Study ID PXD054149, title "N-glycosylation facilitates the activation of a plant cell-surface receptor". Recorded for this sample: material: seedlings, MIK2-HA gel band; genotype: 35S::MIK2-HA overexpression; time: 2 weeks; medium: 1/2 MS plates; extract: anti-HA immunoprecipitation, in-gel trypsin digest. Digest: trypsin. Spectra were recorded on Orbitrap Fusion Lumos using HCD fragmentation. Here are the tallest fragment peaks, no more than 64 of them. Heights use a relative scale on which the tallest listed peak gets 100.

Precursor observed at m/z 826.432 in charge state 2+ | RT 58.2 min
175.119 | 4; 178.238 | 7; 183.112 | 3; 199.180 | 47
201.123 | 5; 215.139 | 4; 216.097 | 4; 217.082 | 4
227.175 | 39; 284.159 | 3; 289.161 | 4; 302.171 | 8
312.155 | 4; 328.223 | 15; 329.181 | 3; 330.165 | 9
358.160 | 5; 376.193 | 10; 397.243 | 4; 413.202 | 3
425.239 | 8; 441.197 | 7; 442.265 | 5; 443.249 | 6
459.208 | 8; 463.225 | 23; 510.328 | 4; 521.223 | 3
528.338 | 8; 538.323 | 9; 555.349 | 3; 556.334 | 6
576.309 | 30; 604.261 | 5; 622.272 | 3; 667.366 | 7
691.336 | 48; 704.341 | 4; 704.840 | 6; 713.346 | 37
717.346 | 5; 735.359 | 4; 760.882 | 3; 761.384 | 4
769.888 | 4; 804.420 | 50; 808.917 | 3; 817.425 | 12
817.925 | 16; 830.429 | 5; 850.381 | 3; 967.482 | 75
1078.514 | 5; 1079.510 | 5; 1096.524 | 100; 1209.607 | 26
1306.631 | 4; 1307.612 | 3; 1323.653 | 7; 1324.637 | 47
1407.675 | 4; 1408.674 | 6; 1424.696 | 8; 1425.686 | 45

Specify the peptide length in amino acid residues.
14 residues in total.

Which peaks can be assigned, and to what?
y1 +R (175.119), y2 +N (289.161), y3 +S (376.193), y4 +S (463.225), y5 +L (576.309), y6 +D (691.336), y7 +L (804.420), y8 +Y (967.482), y9 +E (1096.524), y10 +L (1209.607), y11 +N(deam) (1324.637), y12 +T (1425.686), y12²⁺ (713.346), y13²⁺ +L (769.888), b2 +LL (227.175), b3 +T (328.223), b4 +N(deam) (443.249), b5 +L (556.334), y9-H2O (1078.514), y11-H2O (1306.631), y11-NH3 (1307.612), y12-H2O (1407.675), y12-H2O²⁺ (704.341), y13-H2O²⁺ (760.882), b4-H2O (425.239), b5-H2O (538.323), b6-H2O (667.366), b7-H2O (830.429), a2 (199.180), a5 (528.338), p-H2O²⁺ (817.425), internal LS-H2O (183.112), internal LS (201.123), internal LT (215.139), internal TN(deam) (217.082), internal LTN(deam)-H2O (312.155), internal LTN(deam) (330.165), internal N(deam)LE (358.160), internal TN(deam)LE (459.208), internal N(deam)LEY (521.223), y12-H2O²⁺ iso1 (704.840), y13-H2O²⁺ iso1 (761.384), p-H2O²⁺ iso1 (817.925), y9-H2O iso1 (1079.510), y12-H2O iso1 (1408.674)

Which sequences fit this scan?
LLTN(deam)LEYLDLSSNR [almost certain, 99%]

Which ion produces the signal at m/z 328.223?
The peak at m/z 328.223 is the ion b3, which here means the first 3 residues (LLT), charge 1+.

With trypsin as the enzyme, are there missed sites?
There are none.